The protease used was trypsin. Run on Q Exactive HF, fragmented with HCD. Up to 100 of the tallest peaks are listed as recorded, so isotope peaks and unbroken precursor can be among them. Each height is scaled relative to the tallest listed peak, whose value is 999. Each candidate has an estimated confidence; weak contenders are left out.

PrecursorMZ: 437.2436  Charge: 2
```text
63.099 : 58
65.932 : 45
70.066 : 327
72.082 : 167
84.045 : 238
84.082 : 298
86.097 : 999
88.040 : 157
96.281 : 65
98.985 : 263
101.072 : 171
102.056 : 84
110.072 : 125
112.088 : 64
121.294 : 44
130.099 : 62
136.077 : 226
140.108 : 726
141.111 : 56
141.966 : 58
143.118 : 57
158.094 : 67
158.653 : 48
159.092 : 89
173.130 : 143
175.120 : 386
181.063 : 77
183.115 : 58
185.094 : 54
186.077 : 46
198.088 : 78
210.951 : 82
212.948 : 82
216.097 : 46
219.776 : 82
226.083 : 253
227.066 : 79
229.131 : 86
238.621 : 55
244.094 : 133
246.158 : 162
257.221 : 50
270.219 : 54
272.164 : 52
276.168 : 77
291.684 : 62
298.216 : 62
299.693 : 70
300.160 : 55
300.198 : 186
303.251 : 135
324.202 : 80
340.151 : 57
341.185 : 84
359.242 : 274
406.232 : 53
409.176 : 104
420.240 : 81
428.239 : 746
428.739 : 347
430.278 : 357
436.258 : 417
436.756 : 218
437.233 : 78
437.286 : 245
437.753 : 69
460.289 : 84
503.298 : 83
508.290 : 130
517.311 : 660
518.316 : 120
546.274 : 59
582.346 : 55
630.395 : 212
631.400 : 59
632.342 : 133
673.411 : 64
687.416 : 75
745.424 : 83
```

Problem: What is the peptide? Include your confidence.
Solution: QDLSAIAR
Reliability: very likely
Competing matches: none close

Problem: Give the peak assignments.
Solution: imm. Q-NH3 84.05, imm. L/I 86.10, imm. D 88.04, a1 101.07, imm. R-NH3 112.09, y1-NH3 158.09, y1 175.12, a2 216.10, b2-H2O 226.08, b2-NH3 227.07, y2-NH3 229.13, b2 244.09, y2 246.16, LSA internal 272.16, b3-NH3 340.15, y3 359.24, precursor-H2O^2 428.24, precursor-H2O^2 iso1 428.74, y4 430.28, y5 517.31, y5 iso1 518.32, y6 630.40, y6 iso1 631.40, y7 745.42

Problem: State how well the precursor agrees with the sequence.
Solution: Expected m/z 437.2431; deviation +1.2 ppm.